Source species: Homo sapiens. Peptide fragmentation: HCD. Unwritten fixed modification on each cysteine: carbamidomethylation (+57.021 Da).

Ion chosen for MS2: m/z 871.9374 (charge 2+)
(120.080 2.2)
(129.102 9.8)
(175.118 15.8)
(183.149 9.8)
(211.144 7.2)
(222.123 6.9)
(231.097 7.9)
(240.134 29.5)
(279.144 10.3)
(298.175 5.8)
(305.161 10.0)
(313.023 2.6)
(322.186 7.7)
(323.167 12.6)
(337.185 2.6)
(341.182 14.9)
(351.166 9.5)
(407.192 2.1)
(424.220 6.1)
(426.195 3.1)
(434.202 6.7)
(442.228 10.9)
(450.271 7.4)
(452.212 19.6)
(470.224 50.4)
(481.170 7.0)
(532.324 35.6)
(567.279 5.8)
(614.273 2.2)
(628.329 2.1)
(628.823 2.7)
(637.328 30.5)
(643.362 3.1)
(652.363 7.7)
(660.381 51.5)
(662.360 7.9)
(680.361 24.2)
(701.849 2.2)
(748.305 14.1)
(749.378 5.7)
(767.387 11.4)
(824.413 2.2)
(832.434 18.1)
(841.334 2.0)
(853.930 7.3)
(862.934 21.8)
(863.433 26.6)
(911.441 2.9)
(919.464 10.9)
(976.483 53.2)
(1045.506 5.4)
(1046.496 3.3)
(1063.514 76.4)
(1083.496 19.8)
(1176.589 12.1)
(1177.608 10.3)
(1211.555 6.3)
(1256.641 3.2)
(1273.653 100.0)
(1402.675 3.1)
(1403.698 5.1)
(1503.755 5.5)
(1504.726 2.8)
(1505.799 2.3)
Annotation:
mz,ion
120.080,immonium F
175.118,y1
183.149,internal PL-CO
211.144,internal PL
222.123,b2-H2O
231.097,internal TE
240.134,b2
298.175,internal PLS
305.161,y2-NH3
322.186,y2
323.167,b3-H2O
341.182,b3
442.228,a4
452.212,b4-H2O
470.224,b4
532.324,y4
567.279,b5
628.329,y12-H2O²⁺
628.823,y12-NH3²⁺
637.328,y12²⁺
643.362,y5-NH3
652.363,a6
660.381,y5
662.360,b6-H2O
680.361,b6
701.849,y13²⁺
749.378,b7-H2O
767.387,b7
824.413,b8
832.434,y7
862.934,precursor-H2O²⁺
863.433,precursor-NH3²⁺
911.441,b9
919.464,y8
976.483,y9
1045.506,y10-H2O
1046.496,y10-NH3
1063.514,y10
1083.496,b11
1176.589,y11
1211.555,b12
1256.641,y12-NH3
1273.653,y12
1402.675,y13
1403.698,b14-H2O
1503.755,y14
Proposed peptide: [Gln->pyro-Glu]-QKTEPLSGSGDQPLFR
P(correct): 99%
Modified residues: cyclisation to pyroglutamate on the N-terminus; Molecular formula: C76H119N21O26; Monoisotopic mass: 1741.8635 Da; Precursor error: -1.9 ppm; Share of listed intensity explained: 88%; Bond coverage: 12 of 15; Neutral mass: 1741.860 Da; Residues the ladder does not order: Q1-K2, G10-D11, P13-L14